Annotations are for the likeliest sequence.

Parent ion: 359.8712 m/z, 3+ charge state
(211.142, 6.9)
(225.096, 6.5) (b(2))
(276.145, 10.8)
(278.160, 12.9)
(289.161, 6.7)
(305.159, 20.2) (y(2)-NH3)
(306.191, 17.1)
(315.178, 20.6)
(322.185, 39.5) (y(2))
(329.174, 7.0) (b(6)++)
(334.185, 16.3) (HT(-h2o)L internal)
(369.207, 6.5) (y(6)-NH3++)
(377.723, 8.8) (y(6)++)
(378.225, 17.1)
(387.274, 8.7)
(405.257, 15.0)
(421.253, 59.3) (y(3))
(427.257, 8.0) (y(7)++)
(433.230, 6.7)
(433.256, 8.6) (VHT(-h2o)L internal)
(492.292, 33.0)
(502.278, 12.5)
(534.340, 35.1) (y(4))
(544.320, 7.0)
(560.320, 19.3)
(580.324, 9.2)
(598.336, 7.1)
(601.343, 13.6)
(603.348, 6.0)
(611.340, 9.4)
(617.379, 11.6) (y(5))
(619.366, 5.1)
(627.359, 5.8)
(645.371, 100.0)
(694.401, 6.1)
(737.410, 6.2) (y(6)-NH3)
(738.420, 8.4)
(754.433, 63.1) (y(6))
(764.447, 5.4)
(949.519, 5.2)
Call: HSVHT(-h2o)LVFR (0.90)
Matched intensity: 44%
Bond coverage: 6 of 8
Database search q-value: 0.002
Protein match: Pleiotropic regulator 1 (Plrg1, Q922V4)
Protein positions: 8-16
Precursor neutral mass: 1076.592 Da
Stretches of unproven order: H1-S2, F8-R9

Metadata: Taxon: Mus musculus. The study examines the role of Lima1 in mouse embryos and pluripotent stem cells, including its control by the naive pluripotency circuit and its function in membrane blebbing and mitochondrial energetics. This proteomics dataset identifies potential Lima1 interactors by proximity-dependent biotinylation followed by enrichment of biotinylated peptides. Digestion was done with trypsin. Measured on timsTOF Pro. Processing: isotope clusters collapsed and converted to charge 1; other peaks left as measured.